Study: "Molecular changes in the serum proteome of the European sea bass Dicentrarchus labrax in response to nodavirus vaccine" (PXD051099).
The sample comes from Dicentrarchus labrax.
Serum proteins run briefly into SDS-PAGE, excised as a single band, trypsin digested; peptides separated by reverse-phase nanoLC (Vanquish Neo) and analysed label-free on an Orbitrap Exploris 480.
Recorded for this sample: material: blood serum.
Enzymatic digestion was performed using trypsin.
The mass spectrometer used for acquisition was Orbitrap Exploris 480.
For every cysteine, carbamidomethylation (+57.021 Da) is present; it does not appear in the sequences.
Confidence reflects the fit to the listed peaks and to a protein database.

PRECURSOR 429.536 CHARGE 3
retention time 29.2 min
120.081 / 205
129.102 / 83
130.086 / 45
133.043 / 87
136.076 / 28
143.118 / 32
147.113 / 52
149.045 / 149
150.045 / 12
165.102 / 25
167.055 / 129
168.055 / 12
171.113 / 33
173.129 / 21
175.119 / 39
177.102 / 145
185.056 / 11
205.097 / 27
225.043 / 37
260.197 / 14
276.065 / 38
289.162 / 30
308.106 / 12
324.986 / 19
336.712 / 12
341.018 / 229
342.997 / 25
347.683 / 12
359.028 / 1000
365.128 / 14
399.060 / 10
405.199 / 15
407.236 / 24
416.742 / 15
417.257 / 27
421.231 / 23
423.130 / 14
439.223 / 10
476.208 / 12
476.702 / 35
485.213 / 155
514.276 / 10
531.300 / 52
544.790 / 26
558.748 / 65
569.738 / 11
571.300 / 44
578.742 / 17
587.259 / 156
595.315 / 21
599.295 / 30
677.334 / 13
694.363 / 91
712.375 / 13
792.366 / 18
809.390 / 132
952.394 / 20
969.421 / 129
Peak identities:
* 175.119 = y1 +R
* 289.162 = y2 +N
* 417.257 = y3 +K
* 531.300 = y4 +N
* 694.363 = y5 +Y
* 347.683 = y5^2
* 809.390 = y6 +D
* 405.199 = y6^2
* 969.421 = y7 +C
* 485.213 = y7^2
* 558.748 = y8^2 +F
* 587.259 = y9^2 +G
* 171.113 = b2 +LG
* 514.276 = y4-NH3
* 677.334 = y5-NH3
* 792.366 = y6-NH3
* 952.394 = y7-NH3
* 476.208 = y7-H2O^2
* 476.702 = y7-NH3^2
* 578.742 = y9-NH3^2
* 143.118 = a2
* 365.128 = internal-GFC
* 423.130 = internal-FCD
* 120.081 = immonium F
* 133.043 = immonium C(cam)
* 136.076 = immonium Y
Best candidate: LGFCDYNKNR
Reliability: confident
Other candidates: nothing close
Molecular formula: C55H83N17O17S
Bonds covered: 9 of 9
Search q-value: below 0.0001
Neutral mass: 1285.586 Da
Residues whose order the peaks leave open: none